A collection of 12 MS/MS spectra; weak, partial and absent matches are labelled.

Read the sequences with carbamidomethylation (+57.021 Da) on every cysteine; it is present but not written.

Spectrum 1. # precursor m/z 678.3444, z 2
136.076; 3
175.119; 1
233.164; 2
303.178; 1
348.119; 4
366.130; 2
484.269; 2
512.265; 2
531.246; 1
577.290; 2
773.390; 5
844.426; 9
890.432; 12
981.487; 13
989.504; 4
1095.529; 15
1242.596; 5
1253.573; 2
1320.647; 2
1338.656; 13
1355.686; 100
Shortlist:
1. LFNHANQEVQR - 0.99
Explained peaks:
136.076; 3 [?]
175.119; 1 [y(1)]
233.164; 2 [a(2)]
303.178; 1 [y(2)]
348.119; 4 [?]
366.130; 2 [?]
484.269; 2 [a(4)]
512.265; 2 [b(4)]
531.246; 1 [?]
577.290; 2 [?]
773.390; 5 [y(6)]
844.426; 9 [y(7)]
890.432; 12 [?]
981.487; 13 [y(8)]
989.504; 4 [?]
1095.529; 15 [y(9)]
1242.596; 5 [y(10)]
1253.573; 2 [?]
1320.647; 2 [?]
1338.656; 13 [?]
1355.686; 100 [prec]

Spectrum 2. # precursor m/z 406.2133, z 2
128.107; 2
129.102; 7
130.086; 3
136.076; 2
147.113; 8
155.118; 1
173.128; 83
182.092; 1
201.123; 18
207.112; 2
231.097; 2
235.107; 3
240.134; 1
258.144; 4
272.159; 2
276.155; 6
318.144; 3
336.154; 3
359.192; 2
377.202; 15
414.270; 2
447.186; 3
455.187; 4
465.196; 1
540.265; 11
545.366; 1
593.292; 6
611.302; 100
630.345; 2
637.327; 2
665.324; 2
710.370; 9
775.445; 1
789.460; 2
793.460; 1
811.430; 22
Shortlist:
1. TVAYTEK - 0.99
Explained peaks:
128.107; 2 [?]
129.102; 7 [y(1)-H2O]
130.086; 3 [y(1)-NH3]
136.076; 2 [immonium Y]
147.113; 8 [y(1)]
155.118; 1 [?]
173.128; 83 [a(2)]
182.092; 1 [?]
201.123; 18 [b(2)]
207.112; 2 [internal AY-CO]
231.097; 2 [internal TE]
235.107; 3 [internal AY]
240.134; 1 [?]
258.144; 4 [y(2)-H2O]
272.159; 2 [b(3)]
276.155; 6 [y(2)]
318.144; 3 [internal AYT-H2O]
336.154; 3 [internal AYT]
359.192; 2 [y(3)-H2O]
377.202; 15 [y(3)]
414.270; 2 [?]
447.186; 3 [?]
455.187; 4 [?]
465.196; 1 [internal AYTE]
540.265; 11 [y(4)]
545.366; 1 [?]
593.292; 6 [y(5)-H2O]
611.302; 100 [y(5)]
630.345; 2 [?]
637.327; 2 [?]
665.324; 2 [?]
710.370; 9 [y(6)]
775.445; 1 [?]
789.460; 2 [?]
793.460; 1 [?]
811.430; 22 [?]

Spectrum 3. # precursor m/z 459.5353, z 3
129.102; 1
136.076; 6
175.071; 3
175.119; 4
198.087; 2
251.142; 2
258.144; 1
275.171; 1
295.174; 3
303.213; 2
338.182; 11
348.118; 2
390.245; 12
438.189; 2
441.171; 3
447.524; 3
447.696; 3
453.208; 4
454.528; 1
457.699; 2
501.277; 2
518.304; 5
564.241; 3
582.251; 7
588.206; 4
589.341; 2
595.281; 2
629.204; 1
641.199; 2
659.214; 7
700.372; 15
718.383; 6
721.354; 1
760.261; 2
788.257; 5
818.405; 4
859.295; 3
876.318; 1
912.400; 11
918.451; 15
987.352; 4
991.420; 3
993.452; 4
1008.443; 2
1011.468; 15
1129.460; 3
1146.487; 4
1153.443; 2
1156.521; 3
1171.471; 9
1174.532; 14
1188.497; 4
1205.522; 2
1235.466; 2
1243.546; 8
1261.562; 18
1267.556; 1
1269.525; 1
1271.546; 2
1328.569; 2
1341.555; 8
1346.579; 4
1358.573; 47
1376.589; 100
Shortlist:
1. DSSASHCGGGASRK - 0.85
Explained peaks:
129.102; 1 [y(1)-H2O]
136.076; 6 [?]
175.071; 3 [a(2)]
175.119; 4 [?]
198.087; 2 [?]
251.142; 2 [y(5)-NH3²⁺]
258.144; 1 [?]
275.171; 1 [?]
295.174; 3 [?]
303.213; 2 [y(2)]
338.182; 11 [?]
348.118; 2 [?]
390.245; 12 [y(3)]
438.189; 2 [?]
441.171; 3 [?]
447.524; 3 [?]
447.696; 3 [?]
453.208; 4 [?]
454.528; 1 [?]
457.699; 2 [?]
501.277; 2 [y(5)-NH3]
518.304; 5 [y(5)]
564.241; 3 [?]
582.251; 7 [?]
588.206; 4 [?]
589.341; 2 [?]
595.281; 2 [?]
629.204; 1 [?]
641.199; 2 [?]
659.214; 7 [?]
700.372; 15 [?]
718.383; 6 [?]
721.354; 1 [?]
760.261; 2 [?]
788.257; 5 [?]
818.405; 4 [?]
859.295; 3 [b(9)]
876.318; 1 [?]
912.400; 11 [y(9)-NH3]
918.451; 15 [?]
987.352; 4 [b(11)]
991.420; 3 [?]
993.452; 4 [?]
1008.443; 2 [?]
1011.468; 15 [?]
1129.460; 3 [?]
1146.487; 4 [?]
1153.443; 2 [?]
1156.521; 3 [y(12)-H2O]
1171.471; 9 [?]
1174.532; 14 [y(12)]
1188.497; 4 [?]
1205.522; 2 [?]
1235.466; 2 [?]
1243.546; 8 [y(13)-H2O]
1261.562; 18 [y(13)]
1267.556; 1 [?]
1269.525; 1 [?]
1271.546; 2 [?]
1328.569; 2 [?]
1341.555; 8 [?]
1346.579; 4 [?]
1358.573; 47 [?]
1376.589; 100 [prec]

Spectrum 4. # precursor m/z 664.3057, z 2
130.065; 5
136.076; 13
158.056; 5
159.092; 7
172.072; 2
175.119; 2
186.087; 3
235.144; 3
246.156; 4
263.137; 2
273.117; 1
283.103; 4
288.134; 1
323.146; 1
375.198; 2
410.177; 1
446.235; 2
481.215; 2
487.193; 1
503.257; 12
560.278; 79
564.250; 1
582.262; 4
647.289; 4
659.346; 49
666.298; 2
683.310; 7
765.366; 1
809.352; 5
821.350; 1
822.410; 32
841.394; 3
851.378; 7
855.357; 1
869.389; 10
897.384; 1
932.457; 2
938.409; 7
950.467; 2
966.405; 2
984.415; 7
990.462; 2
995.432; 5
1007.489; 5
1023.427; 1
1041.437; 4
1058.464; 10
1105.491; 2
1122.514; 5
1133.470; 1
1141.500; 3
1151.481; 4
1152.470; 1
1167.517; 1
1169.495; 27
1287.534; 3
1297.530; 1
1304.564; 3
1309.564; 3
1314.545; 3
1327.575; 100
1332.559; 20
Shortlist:
1. QRSSTMDAFER - 0.85
Explained peaks:
130.065; 5 [?]
136.076; 13 [?]
158.056; 5 [?]
159.092; 7 [?]
172.072; 2 [?]
175.119; 2 [y(1)]
186.087; 3 [?]
235.144; 3 [?]
246.156; 4 [?]
263.137; 2 [?]
273.117; 1 [?]
283.103; 4 [?]
288.134; 1 [?]
323.146; 1 [?]
375.198; 2 [?]
410.177; 1 [?]
446.235; 2 [?]
481.215; 2 [?]
487.193; 1 [?]
503.257; 12 [?]
560.278; 79 [b(5)]
564.250; 1 [?]
582.262; 4 [?]
647.289; 4 [?]
659.346; 49 [?]
666.298; 2 [?]
683.310; 7 [?]
765.366; 1 [?]
809.352; 5 [?]
821.350; 1 [?]
822.410; 32 [?]
841.394; 3 [?]
851.378; 7 [y(7)-H2O]
855.357; 1 [?]
869.389; 10 [y(7)]
897.384; 1 [?]
932.457; 2 [?]
938.409; 7 [y(8)-H2O]
950.467; 2 [?]
966.405; 2 [?]
984.415; 7 [?]
990.462; 2 [?]
995.432; 5 [?]
1007.489; 5 [?]
1023.427; 1 [?]
1041.437; 4 [?]
1058.464; 10 [?]
1105.491; 2 [?]
1122.514; 5 [?]
1133.470; 1 [?]
1141.500; 3 [?]
1151.481; 4 [?]
1152.470; 1 [?]
1167.517; 1 [?]
1169.495; 27 [?]
1287.534; 3 [?]
1297.530; 1 [?]
1304.564; 3 [?]
1309.564; 3 [?]
1314.545; 3 [?]
1327.575; 100 [?]
1332.559; 20 [?]

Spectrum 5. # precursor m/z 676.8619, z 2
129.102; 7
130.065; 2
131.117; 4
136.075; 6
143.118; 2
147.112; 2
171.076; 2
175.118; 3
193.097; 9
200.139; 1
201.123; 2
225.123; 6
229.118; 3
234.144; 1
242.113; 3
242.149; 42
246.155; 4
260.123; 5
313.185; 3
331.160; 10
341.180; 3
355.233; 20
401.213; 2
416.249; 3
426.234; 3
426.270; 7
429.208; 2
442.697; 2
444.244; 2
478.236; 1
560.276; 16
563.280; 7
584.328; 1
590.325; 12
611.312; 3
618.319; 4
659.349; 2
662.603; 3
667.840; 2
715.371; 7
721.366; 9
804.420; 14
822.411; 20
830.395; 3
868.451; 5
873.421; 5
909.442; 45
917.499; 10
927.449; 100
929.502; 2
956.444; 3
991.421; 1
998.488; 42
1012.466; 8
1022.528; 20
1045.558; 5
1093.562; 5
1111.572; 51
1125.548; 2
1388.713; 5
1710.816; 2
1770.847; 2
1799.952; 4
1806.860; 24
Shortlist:
1. IQIAPDSGGLPER - 0.99
Explained peaks:
129.102; 7 [?]
130.065; 2 [?]
131.117; 4 [?]
136.075; 6 [?]
143.118; 2 [?]
147.112; 2 [?]
171.076; 2 [?]
175.118; 3 [y(1)]
193.097; 9 [?]
200.139; 1 [?]
201.123; 2 [?]
225.123; 6 [b(2)-NH3]
229.118; 3 [?]
234.144; 1 [?]
242.113; 3 [?]
242.149; 42 [b(2)]
246.155; 4 [?]
260.123; 5 [?]
313.185; 3 [internal QIA]
331.160; 10 [?]
341.180; 3 [?]
355.233; 20 [b(3)]
401.213; 2 [y(3)]
416.249; 3 [?]
426.234; 3 [?]
426.270; 7 [b(4)]
429.208; 2 [?]
442.697; 2 [?]
444.244; 2 [?]
478.236; 1 [?]
560.276; 16 [?]
563.280; 7 [?]
584.328; 1 [?]
590.325; 12 [?]
611.312; 3 [y(6)-NH3]
618.319; 4 [?]
659.349; 2 [?]
662.603; 3 [?]
667.840; 2 [?]
715.371; 7 [y(7)]
721.366; 9 [?]
804.420; 14 [?]
822.411; 20 [?]
830.395; 3 [y(8)]
868.451; 5 [?]
873.421; 5 [?]
909.442; 45 [y(9)-H2O]
917.499; 10 [?]
927.449; 100 [y(9)]
929.502; 2 [?]
956.444; 3 [?]
991.421; 1 [?]
998.488; 42 [y(10)]
1012.466; 8 [?]
1022.528; 20 [?]
1045.558; 5 [?]
1093.562; 5 [y(11)-H2O]
1111.572; 51 [y(11)]
1125.548; 2 [?]
1388.713; 5 [?]
1710.816; 2 [?]
1770.847; 2 [?]
1799.952; 4 [?]
1806.860; 24 [?]

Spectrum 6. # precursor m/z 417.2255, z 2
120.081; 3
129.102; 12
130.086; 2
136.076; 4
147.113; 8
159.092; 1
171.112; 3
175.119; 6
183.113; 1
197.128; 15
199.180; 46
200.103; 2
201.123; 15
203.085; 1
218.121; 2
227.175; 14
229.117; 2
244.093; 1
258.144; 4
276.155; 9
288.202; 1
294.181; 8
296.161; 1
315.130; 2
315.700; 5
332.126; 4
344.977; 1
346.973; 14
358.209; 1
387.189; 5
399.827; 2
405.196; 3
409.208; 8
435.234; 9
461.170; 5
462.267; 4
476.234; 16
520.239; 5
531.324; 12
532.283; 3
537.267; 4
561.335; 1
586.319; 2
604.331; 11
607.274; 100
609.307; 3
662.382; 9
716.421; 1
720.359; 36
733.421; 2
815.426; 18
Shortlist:
1. LLMAEEK - 0.95
2. LIMAEEK - 0.05
I/L variants: identical fragment masses.
Explained peaks for the leading candidate:
120.081; 3 [?]
129.102; 12 [y(1)-H2O]
130.086; 2 [y(1)-NH3]
136.076; 4 [?]
147.113; 8 [y(1)]
159.092; 1 [?]
171.112; 3 [?]
175.119; 6 [?]
183.113; 1 [?]
197.128; 15 [?]
199.180; 46 [a(2)]
200.103; 2 [?]
201.123; 15 [?]
203.085; 1 [internal MA]
218.121; 2 [?]
227.175; 14 [b(2)]
229.117; 2 [?]
244.093; 1 [?]
258.144; 4 [y(2)-H2O]
276.155; 9 [y(2)]
288.202; 1 [?]
294.181; 8 [?]
296.161; 1 [?]
315.130; 2 [?]
315.700; 5 [?]
332.126; 4 [internal MAE]
344.977; 1 [?]
346.973; 14 [?]
358.209; 1 [?]
387.189; 5 [y(3)-H2O]
399.827; 2 [?]
405.196; 3 [y(3)]
409.208; 8 [?]
435.234; 9 [?]
461.170; 5 [internal MAEE]
462.267; 4 [?]
476.234; 16 [y(4)]
520.239; 5 [?]
531.324; 12 [?]
532.283; 3 [?]
537.267; 4 [?]
561.335; 1 [?]
586.319; 2 [?]
604.331; 11 [?]
607.274; 100 [y(5)]
609.307; 3 [?]
662.382; 9 [?]
716.421; 1 [?]
720.359; 36 [y(6)]
733.421; 2 [?]
815.426; 18 [?]

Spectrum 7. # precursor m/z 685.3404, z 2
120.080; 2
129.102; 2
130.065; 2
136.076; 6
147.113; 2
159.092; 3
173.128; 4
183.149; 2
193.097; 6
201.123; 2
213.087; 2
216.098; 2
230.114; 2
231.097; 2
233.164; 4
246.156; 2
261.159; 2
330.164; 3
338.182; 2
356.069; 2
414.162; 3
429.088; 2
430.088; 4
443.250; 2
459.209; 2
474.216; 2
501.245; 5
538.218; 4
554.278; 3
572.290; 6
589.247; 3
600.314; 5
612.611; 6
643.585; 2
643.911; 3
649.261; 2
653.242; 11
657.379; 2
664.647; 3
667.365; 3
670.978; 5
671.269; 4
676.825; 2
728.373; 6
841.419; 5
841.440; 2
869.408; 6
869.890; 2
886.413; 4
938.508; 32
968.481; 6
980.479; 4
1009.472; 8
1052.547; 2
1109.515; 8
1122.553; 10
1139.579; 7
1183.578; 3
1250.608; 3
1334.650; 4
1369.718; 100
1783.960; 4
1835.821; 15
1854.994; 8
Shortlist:
1. ETSNPLQVYYR - 0.99
Explained peaks:
120.080; 2 [?]
129.102; 2 [?]
130.065; 2 [?]
136.076; 6 [immonium Y]
147.113; 2 [?]
159.092; 3 [?]
173.128; 4 [?]
183.149; 2 [?]
193.097; 6 [?]
201.123; 2 [?]
213.087; 2 [b(2)-H2O]
216.098; 2 [?]
230.114; 2 [?]
231.097; 2 [b(2)]
233.164; 4 [?]
246.156; 2 [?]
261.159; 2 [?]
330.164; 3 [?]
338.182; 2 [y(2)]
356.069; 2 [?]
414.162; 3 [b(4)-H2O]
429.088; 2 [?]
430.088; 4 [?]
443.250; 2 [?]
459.209; 2 [?]
474.216; 2 [?]
501.245; 5 [y(3)]
538.218; 4 [?]
554.278; 3 [?]
572.290; 6 [?]
589.247; 3 [?]
600.314; 5 [y(4)]
612.611; 6 [?]
643.585; 2 [?]
643.911; 3 [?]
649.261; 2 [?]
653.242; 11 [?]
657.379; 2 [?]
664.647; 3 [?]
667.365; 3 [?]
670.978; 5 [?]
671.269; 4 [?]
676.825; 2 [prec-NH3²⁺]
728.373; 6 [y(5)]
841.419; 5 [?]
841.440; 2 [?]
869.408; 6 [?]
869.890; 2 [?]
886.413; 4 [?]
938.508; 32 [y(7)]
968.481; 6 [?]
980.479; 4 [?]
1009.472; 8 [?]
1052.547; 2 [y(8)]
1109.515; 8 [?]
1122.553; 10 [y(9)-NH3]
1139.579; 7 [y(9)]
1183.578; 3 [?]
1250.608; 3 [?]
1334.650; 4 [?]
1369.718; 100 [?]
1783.960; 4 [?]
1835.821; 15 [?]
1854.994; 8 [?]

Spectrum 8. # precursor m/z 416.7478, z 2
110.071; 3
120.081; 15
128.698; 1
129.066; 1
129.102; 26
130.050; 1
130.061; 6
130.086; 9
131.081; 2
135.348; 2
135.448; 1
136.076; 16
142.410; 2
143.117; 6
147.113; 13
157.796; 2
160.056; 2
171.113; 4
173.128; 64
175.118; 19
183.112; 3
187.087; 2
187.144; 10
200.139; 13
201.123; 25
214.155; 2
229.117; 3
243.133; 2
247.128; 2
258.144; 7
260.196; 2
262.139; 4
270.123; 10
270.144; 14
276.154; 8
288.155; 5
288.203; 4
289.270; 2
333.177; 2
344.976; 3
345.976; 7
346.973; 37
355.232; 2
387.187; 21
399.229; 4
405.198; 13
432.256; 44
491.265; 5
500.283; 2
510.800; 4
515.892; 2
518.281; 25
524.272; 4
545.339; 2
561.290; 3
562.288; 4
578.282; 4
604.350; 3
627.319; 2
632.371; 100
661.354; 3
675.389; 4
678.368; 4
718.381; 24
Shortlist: unassigned

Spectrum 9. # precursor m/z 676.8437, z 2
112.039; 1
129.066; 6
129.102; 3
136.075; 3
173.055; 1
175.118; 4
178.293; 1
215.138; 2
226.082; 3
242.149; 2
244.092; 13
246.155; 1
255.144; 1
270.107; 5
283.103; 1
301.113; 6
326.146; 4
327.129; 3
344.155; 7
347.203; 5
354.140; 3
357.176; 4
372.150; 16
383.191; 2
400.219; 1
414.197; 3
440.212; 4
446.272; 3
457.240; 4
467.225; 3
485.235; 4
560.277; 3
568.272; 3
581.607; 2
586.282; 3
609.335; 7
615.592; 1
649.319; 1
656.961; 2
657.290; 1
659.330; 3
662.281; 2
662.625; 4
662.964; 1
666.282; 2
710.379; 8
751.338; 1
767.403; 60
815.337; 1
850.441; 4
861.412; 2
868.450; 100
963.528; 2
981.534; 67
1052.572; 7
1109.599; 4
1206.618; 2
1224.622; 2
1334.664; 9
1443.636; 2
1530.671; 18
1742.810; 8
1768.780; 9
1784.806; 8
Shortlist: no reliable match

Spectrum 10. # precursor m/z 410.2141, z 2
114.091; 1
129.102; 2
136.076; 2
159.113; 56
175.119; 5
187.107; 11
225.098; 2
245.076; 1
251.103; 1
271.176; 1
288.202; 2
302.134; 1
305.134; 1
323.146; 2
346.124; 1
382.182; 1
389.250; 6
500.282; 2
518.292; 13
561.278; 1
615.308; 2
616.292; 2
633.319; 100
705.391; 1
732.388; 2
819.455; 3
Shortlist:
1. SVDETLR - 0.95
Explained peaks:
114.091; 1 [?]
129.102; 2 [?]
136.076; 2 [?]
159.113; 56 [a(2)]
175.119; 5 [y(1)]
187.107; 11 [b(2)]
225.098; 2 [?]
245.076; 1 [internal DE]
251.103; 1 [?]
271.176; 1 [y(2)-NH3]
288.202; 2 [y(2)]
302.134; 1 [b(3)]
305.134; 1 [?]
323.146; 2 [?]
346.124; 1 [internal DET]
382.182; 1 [?]
389.250; 6 [y(3)]
500.282; 2 [y(4)-H2O]
518.292; 13 [y(4)]
561.278; 1 [?]
615.308; 2 [y(5)-H2O]
616.292; 2 [y(5)-NH3]
633.319; 100 [y(5)]
705.391; 1 [?]
732.388; 2 [y(6)]
819.455; 3 [?]

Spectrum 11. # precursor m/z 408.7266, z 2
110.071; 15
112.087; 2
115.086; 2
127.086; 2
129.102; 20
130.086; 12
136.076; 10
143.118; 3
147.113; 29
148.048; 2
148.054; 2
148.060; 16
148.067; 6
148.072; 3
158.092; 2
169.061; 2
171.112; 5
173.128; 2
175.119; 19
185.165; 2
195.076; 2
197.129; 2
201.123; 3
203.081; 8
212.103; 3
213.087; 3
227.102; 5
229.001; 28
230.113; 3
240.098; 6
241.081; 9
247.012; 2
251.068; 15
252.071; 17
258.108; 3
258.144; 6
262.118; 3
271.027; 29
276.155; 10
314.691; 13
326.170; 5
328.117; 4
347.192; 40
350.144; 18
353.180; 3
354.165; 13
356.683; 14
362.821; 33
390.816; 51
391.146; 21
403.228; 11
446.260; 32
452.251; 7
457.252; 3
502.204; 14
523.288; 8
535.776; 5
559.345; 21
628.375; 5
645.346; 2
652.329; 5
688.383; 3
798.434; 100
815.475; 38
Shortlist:
1. QEIVAEK - 0.98
Explained peaks:
110.071; 15 [?]
112.087; 2 [?]
115.086; 2 [?]
127.086; 2 [?]
129.102; 20 [y(1)-H2O]
130.086; 12 [y(1)-NH3]
136.076; 10 [?]
143.118; 3 [?]
147.113; 29 [y(1)]
148.048; 2 [?]
148.054; 2 [?]
148.060; 16 [?]
148.067; 6 [?]
148.072; 3 [?]
158.092; 2 [?]
169.061; 2 [?]
171.112; 5 [?]
173.128; 2 [?]
175.119; 19 [?]
185.165; 2 [?]
195.076; 2 [?]
197.129; 2 [?]
201.123; 3 [?]
203.081; 8 [?]
212.103; 3 [?]
213.087; 3 [?]
227.102; 5 [?]
229.001; 28 [?]
230.113; 3 [a(2)]
240.098; 6 [b(2)-H2O]
241.081; 9 [b(2)-NH3]
247.012; 2 [?]
251.068; 15 [?]
252.071; 17 [?]
258.108; 3 [b(2)]
258.144; 6 [y(2)-H2O]
262.118; 3 [?]
271.027; 29 [?]
276.155; 10 [y(2)]
314.691; 13 [?]
326.170; 5 [?]
328.117; 4 [?]
347.192; 40 [y(3)]
350.144; 18 [?]
353.180; 3 [b(3)-H2O]
354.165; 13 [b(3)-NH3]
356.683; 14 [?]
362.821; 33 [?]
390.816; 51 [?]
391.146; 21 [?]
403.228; 11 [?]
446.260; 32 [y(4)]
452.251; 7 [b(4)-H2O]
457.252; 3 [?]
502.204; 14 [?]
523.288; 8 [b(5)-H2O]
535.776; 5 [?]
559.345; 21 [y(5)]
628.375; 5 [?]
645.346; 2 [?]
652.329; 5 [b(6)-H2O]
688.383; 3 [y(6)]
798.434; 100 [?]
815.475; 38 [?]

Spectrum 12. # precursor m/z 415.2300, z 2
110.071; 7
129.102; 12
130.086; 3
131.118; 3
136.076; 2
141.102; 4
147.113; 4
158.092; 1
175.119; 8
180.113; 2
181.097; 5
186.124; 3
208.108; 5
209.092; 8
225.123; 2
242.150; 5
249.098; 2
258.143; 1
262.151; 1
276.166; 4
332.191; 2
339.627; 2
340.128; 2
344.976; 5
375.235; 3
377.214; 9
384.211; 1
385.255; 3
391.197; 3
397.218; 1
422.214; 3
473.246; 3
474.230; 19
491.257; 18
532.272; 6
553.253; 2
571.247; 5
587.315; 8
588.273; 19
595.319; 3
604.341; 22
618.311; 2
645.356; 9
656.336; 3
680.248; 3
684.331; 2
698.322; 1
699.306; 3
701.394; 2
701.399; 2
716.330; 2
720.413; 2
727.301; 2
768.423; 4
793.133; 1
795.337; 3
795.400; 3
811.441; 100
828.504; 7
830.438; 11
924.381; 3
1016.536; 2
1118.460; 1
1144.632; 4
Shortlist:
1. QPLNTTR - 0.98
Explained peaks:
110.071; 7 [?]
129.102; 12 [?]
130.086; 3 [?]
131.118; 3 [?]
136.076; 2 [?]
141.102; 4 [?]
147.113; 4 [?]
158.092; 1 [y(1)-NH3]
175.119; 8 [y(1)]
180.113; 2 [?]
181.097; 5 [?]
186.124; 3 [?]
208.108; 5 [b(2)-H2O]
209.092; 8 [b(2)-NH3]
225.123; 2 [?]
242.150; 5 [?]
249.098; 2 [?]
258.143; 1 [?]
262.151; 1 [?]
276.166; 4 [y(2)]
332.191; 2 [?]
339.627; 2 [?]
340.128; 2 [?]
344.976; 5 [?]
375.235; 3 [?]
377.214; 9 [y(3)]
384.211; 1 [?]
385.255; 3 [?]
391.197; 3 [?]
397.218; 1 [?]
422.214; 3 [?]
473.246; 3 [y(4)-H2O]
474.230; 19 [y(4)-NH3]
491.257; 18 [y(4)]
532.272; 6 [?]
553.253; 2 [?]
571.247; 5 [?]
587.315; 8 [y(5)-NH3]
588.273; 19 [?]
595.319; 3 [?]
604.341; 22 [y(5)]
618.311; 2 [?]
645.356; 9 [?]
656.336; 3 [?]
680.248; 3 [?]
684.331; 2 [?]
698.322; 1 [?]
699.306; 3 [?]
701.394; 2 [y(6)]
701.399; 2 [?]
716.330; 2 [?]
720.413; 2 [?]
727.301; 2 [?]
768.423; 4 [?]
793.133; 1 [?]
795.337; 3 [?]
795.400; 3 [?]
811.441; 100 [?]
828.504; 7 [?]
830.438; 11 [?]
924.381; 3 [?]
1016.536; 2 [?]
1118.460; 1 [?]
1144.632; 4 [?]

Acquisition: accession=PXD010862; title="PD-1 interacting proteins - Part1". Sampled organism(s): Mus musculus. Proteins were digested with trypsin. Mass spectrometer: Orbitrap Fusion Lumos. Charge deconvolution was applied to those fragments whose charge was readable.